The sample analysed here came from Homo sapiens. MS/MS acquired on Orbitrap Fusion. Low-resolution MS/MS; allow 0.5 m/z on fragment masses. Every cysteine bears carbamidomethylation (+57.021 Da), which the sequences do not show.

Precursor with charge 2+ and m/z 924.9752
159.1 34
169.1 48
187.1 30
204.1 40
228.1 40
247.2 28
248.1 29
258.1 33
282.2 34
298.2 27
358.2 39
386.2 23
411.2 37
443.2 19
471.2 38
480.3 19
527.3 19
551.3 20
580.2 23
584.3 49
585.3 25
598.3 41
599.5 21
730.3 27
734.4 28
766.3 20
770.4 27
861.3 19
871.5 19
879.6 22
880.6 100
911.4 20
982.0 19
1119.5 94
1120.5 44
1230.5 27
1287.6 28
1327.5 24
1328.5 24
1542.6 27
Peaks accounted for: none made
Peptide call: unknown